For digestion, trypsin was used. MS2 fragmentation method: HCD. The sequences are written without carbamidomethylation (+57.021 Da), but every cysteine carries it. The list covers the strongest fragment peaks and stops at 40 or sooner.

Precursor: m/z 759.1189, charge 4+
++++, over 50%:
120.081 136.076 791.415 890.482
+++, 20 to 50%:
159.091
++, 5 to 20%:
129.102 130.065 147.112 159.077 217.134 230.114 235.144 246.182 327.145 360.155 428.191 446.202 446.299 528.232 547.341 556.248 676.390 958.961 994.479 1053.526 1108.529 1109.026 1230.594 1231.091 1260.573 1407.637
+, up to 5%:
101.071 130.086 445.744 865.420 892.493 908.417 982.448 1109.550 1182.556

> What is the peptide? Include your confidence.
GTWTQPFDLASTREENFYVDETTVVK
How sure: 0.99
Competing matches: none

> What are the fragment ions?
Imm-Q 101.071 | Imm-F 120.081 | y_1-H2O 129.102 | y_1-NH3 130.086 | Imm-Y 136.076 | y_1 147.112 | b_2 159.077 | Imm-W 159.091 | int TQ 230.114 | y_2 246.182 | b_3-H2O 327.145 | int PFD 360.155 | b_4-H2O 428.191 | y_8++ 445.744 | b_4 446.202 | y_4 446.299 | y_5 547.341 | b_5-H2O 556.248 | y_6 676.390 | y_7 791.415 | y_8 890.482 | b_16-H2O++ 908.417 | y_16++ 958.961 | b_17-NH3++ 982.448 | y_17++ 994.479 | y_9 1053.526 | y_19++ 1108.529 | y_19++ 13C 1109.026 | y_21++ 1230.594 | y_21++ 13C 1231.091

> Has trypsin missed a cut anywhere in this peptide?
1: after R13.

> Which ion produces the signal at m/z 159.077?
The ion b_2 accounts for m/z 159.077: the first 2 residues (GT), charge 1+.

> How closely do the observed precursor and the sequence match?
Expected m/z 759.1174; deviation +2.0 ppm.

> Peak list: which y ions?
y1, y2, y4, y5, y6, y7, y8, y9, y16, y17, y19 and y21.